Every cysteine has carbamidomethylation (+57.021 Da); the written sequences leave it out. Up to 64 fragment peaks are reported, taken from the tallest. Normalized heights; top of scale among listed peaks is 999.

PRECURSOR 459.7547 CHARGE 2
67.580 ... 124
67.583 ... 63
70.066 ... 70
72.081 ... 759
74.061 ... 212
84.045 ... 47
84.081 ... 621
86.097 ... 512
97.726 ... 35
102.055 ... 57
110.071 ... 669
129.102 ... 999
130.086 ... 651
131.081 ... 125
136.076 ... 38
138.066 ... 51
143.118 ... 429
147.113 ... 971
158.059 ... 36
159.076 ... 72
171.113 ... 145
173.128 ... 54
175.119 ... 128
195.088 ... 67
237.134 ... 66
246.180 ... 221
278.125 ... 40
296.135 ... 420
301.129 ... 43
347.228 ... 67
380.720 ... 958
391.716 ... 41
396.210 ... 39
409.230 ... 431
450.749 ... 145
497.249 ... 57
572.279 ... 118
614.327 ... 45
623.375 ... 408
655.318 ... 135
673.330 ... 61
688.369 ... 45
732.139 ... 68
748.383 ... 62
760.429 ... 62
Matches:
- TGHYLTVK - 0.99
Calculated monoisotopic mass: 917.4971 Da
Backbone bonds with an ion: 6 of 7
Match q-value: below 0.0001
Organism: Homo sapiens
Order not fixed by the main ion series: Y4-L5
Marked peaks: y1 +K 147.113; y2 +V 246.180; y3 +T 347.228; y5 +YL 623.375; y6 +H 760.429; y6^2 380.720; y7^2 +G 409.230; b2 +TG 159.076; b3 +H 296.135; b5 +YL 572.279; b6 +T 673.330; y1-H2O 129.102; y1-NH3 130.086; b3-H2O 278.125; b6-H2O 655.318; a1 74.061; a2 131.081; prec-H2O^2 450.749; int GH 195.088; int HY 301.129; Imm-V 72.081; Imm-K-NH3 84.081; Imm-L/I 86.097; Imm-H 110.071; Imm-Y 136.076

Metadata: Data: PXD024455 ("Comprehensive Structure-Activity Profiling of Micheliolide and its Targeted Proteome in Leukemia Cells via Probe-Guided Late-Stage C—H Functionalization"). The sample is from Homo sapiens. Experimental condition: strain: M9-ENL1; material: cell lysate; extract: neutravidin pull-down with biotinylated micheliolide probe. Digestion: trypsin. Spectra were acquired by HCD fragmentation; the instrument was Q Exactive Plus.